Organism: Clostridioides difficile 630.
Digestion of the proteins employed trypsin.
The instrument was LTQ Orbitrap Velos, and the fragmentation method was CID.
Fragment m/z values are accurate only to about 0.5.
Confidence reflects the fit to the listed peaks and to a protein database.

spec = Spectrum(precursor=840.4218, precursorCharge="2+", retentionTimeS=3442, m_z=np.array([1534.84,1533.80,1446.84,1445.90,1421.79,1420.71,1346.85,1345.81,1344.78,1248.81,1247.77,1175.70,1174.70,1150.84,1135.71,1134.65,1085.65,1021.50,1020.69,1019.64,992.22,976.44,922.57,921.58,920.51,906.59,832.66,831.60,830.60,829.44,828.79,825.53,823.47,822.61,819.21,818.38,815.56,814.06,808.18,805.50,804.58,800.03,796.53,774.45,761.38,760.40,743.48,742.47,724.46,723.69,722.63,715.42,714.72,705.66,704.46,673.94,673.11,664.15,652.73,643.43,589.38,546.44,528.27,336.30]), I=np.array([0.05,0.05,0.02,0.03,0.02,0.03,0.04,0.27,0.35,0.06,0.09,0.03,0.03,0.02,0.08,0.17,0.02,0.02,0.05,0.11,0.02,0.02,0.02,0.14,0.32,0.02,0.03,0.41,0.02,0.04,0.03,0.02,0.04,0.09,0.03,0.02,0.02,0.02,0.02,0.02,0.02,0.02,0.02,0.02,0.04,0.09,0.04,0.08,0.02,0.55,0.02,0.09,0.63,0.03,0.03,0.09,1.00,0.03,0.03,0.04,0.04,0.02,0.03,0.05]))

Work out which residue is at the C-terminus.
K (lysine).

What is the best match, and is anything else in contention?
AYTPIDVSEDSEIIK (firm)

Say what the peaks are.
673.11: y12++, 714.72: y13-H2O++, 723.69: y13++, 831.60: precursor-H2O++, 1344.78: y12+, 920.51: y8+, 1345.81: y12+ M+1, 1134.65: y10+, 921.58: y8+ M+1, 1019.64: y9+, 760.40: b7+, 1247.77: y11+, 742.47: b7-H2O+, 1135.71: y10+ M+1, 1248.81: y11+ M+1, 1533.80: b14+, 1020.69: y9+ M+1, 1534.84: b14+ M+1, 336.30: b3+, 643.43: b6-H2O+, 589.38: y5+, 761.38: b7+ M+1, 829.44: b8-H2O+, 528.27: b5-H2O+, 1445.90: y13+, 704.46: y6+, 1420.71: b13+, 1446.84: y13+ M+1, 546.44: b5+, 1421.79: b13+ M+1, 815.56: y7-H2O+, 830.60: b8-H2O+ M+1

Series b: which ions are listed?
b3, b5, b7, b13 and b14.

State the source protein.
Peptidase T, M20B family (CD630_35210, Q181C0), residues 287 to 301.

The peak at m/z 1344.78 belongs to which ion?
m/z: 1344.78 | Ion: y12+ | Description: the last 12 residues (PIDVSEDSEIIK), charge 1+

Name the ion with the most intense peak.
The ion at m/z 673.11 is y12++, corresponding to the last 12 residues (PIDVSEDSEIIK), charge 2+.